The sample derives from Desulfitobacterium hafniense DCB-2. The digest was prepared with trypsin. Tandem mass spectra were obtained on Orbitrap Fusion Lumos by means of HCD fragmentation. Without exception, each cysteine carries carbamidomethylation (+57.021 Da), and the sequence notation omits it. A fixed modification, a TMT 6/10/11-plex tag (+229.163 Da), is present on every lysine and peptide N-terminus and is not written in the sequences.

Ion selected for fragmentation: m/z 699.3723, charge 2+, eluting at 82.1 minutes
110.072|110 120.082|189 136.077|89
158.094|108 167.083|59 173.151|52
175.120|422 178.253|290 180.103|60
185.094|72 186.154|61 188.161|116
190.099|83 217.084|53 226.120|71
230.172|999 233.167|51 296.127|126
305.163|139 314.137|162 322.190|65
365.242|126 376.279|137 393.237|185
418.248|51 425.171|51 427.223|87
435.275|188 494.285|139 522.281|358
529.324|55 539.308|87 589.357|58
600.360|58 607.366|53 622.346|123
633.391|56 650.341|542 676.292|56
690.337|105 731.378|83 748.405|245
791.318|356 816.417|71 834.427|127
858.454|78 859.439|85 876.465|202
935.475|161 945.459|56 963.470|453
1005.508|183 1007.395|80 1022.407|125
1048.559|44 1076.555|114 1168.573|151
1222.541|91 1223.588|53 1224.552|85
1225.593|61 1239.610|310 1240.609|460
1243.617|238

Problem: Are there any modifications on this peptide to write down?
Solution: Nope.

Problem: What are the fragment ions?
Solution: y1 at 175.12 | y2 at 322.19 | y3 at 435.28 | y6 at 748.41 | y7 at 876.47 | y8 at 1005.51 | b1 at 393.24 | b2 at 522.28 | b3 at 650.34 | b5 at 834.43 | b6 at 963.47 | b7 at 1076.56 | y1-17 at 158.09 | y2-17 at 305.16 | y3-17 at 418.25 | y6-17 at 731.38 | y7-18 at 858.45 | y7-17 at 859.44 | b5-18 at 816.42 | b6-18 at 945.46 | a1 at 365.24 | a2 at 494.29 | a3 at 622.35 | a6 at 935.48 | a7 at 1048.56 | int PS-18 at 167.08 | int PS at 185.09 | int SE at 217.08 | int QP at 226.12 | int PSE-18 at 296.13 | int PSE at 314.14 | int PSEL at 427.22 | immonium F at 120.08 | immonium Y at 136.08 | tag ion at 230.17

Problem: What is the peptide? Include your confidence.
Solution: YEQPSELFR
Confidence: 99%

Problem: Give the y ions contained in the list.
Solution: y1, y2, y3, y6, y7 and y8.

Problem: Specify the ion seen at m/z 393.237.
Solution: The ion at m/z 393.237 is b1, corresponding to the first residue (Y), charge 1+.

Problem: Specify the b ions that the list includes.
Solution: b1, b2, b3, b5, b6 and b7.